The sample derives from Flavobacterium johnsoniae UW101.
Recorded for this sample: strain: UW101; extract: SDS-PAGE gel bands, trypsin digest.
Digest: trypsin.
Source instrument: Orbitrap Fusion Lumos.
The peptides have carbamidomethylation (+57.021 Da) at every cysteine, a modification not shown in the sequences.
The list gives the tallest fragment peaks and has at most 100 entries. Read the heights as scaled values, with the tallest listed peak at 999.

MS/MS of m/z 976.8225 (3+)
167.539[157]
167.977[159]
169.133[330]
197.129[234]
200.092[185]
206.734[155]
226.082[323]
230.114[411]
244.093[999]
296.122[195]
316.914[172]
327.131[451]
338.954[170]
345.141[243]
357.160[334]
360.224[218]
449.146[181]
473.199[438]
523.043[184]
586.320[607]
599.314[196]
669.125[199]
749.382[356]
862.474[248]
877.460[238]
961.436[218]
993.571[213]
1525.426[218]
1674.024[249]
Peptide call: NETQIPVCFTLDAGANVHVLYPENVK (prob. 0.90)
PTMs: only the fixed ones
Formula: C130H202N34O41S
Precursor mass error: -1.0 ppm
Matched intensity: 63%
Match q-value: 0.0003
Source protein: GHMP kinase (Fjoh_1389, A5FK40)
Protein positions: 309-334
Neutral mass: 2927.446 Da
Peak identities: y3 (360.22) | y5 (586.32) | y6 (749.38) | y7 (862.47) | b2 (244.09) | b3 (345.14) | b4 (473.20) | b2-H2O (226.08) | b3-H2O (327.13) | internal PV-CO (169.13) | internal PV (197.13) | internal TQ (230.11) | internal PVC (357.16)